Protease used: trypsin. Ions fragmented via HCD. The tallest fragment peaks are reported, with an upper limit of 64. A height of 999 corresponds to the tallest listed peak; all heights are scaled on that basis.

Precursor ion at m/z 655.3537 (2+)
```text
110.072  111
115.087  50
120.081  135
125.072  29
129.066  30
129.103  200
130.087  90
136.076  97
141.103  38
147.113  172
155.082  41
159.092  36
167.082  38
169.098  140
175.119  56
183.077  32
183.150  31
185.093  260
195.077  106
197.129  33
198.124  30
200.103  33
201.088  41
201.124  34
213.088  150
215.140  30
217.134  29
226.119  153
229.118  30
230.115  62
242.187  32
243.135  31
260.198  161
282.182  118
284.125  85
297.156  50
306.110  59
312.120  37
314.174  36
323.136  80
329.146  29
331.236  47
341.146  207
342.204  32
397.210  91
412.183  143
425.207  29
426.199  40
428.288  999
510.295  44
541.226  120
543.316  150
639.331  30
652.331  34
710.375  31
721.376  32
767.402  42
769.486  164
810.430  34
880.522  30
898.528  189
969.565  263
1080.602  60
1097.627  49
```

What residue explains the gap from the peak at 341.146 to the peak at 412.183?
With a residue mass of 71.037, alanine (A) matches the gap of 71.037.

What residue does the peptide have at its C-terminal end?
Lysine, symbol K.

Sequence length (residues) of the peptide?
Its length is 12 residues.

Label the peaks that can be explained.
y1 +K = 147.113, y2 +L = 260.198, y3 +A = 331.236, y4 +P = 428.288, y5 +D = 543.316, y7 +LI = 769.486, y8 +E = 898.528, y9 +A = 969.565, y10 +Q = 1097.627, b2 +DP = 213.088, b3 +Q = 341.146, b4 +A = 412.183, b5 +E = 541.226, b7 +LI = 767.402, y1-H2O = 129.103, y1-NH3 = 130.087, y2-H2O = 242.187, y8-H2O = 880.522, y10-NH3 = 1080.602, b2-H2O = 195.077, b3-H2O = 323.136, a2 = 185.093, internal PA-CO = 141.103, internal PA = 169.098, internal AE-H2O = 183.077, internal PQ-CO = 198.124, internal QA = 200.103, internal AE = 201.088, internal ID-CO = 201.124, internal EL-CO = 215.140, internal PQ = 226.119, internal ID = 229.118, internal EL = 243.135, internal PAL = 282.182, internal DPA = 284.125, internal PQA = 297.156, internal AEL = 314.174, internal QAE = 329.146, internal LID = 342.204, internal IDPA = 397.210, internal PQAE = 426.199

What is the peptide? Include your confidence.
DPQAELIDPALK
Posterior probability: 99%

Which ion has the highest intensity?
The ion y4 gives the peak at m/z 428.288; it corresponds to the last 4 residues (PALK), charge 1+.